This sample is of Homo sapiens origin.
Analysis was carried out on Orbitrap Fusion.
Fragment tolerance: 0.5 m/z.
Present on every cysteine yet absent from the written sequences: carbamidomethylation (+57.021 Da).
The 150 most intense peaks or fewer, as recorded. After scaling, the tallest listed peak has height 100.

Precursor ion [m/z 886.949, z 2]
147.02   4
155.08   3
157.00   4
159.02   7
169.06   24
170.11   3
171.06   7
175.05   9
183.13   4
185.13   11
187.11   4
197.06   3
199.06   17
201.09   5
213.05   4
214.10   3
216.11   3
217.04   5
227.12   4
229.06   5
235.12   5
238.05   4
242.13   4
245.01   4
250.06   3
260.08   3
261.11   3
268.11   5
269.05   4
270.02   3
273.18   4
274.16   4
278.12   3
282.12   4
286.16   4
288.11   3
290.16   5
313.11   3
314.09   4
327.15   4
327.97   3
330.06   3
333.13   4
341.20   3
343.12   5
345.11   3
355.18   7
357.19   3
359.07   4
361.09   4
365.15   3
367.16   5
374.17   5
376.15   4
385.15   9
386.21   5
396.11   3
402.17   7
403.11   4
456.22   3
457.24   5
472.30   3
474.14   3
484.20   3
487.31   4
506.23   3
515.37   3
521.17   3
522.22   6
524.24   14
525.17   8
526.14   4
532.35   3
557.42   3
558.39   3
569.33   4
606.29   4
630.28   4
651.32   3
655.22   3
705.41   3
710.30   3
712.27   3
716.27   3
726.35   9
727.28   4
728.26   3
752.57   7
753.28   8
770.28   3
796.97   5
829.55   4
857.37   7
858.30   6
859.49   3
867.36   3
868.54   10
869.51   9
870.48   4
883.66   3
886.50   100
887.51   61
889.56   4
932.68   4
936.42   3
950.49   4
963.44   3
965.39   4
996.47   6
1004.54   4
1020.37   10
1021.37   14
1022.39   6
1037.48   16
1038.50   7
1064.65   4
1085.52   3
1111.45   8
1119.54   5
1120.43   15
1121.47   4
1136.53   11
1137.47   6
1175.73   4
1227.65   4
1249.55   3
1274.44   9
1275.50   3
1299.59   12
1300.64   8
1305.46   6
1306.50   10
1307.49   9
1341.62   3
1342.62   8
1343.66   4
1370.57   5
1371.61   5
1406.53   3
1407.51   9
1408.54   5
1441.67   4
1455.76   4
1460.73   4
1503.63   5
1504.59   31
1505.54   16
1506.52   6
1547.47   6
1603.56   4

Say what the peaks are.
1037.48	y9
1299.59	y11
1136.53	y10
185.13	y1
385.15	y3 or b4-H2O
1300.64	y11 isotope
1038.50	y9 isotope
522.22	y4
1137.47	y10 isotope
201.09	b2
1119.54	y10-NH3
268.11	y2-H2O
367.16	y3-H2O
314.09	b3-H2O
403.11	b4
286.16	y2
950.49	y8
183.13	b2-H2O
1441.67	y13
456.22	b5-H2O
651.32	y5
474.14	b5

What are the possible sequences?
#1 ISMAAYVSGELEHVTR(+10.01) (0.99)

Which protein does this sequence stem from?
ATP-dependent 6-phosphofructokinase, liver type (PFKL, P17858), residues 756 to 771.

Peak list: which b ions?
b2, b4 and b5.

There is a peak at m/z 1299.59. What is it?
The peak at m/z 1299.59 is y11: the last 11 residues (YVSGELEHVTR), charge 1+.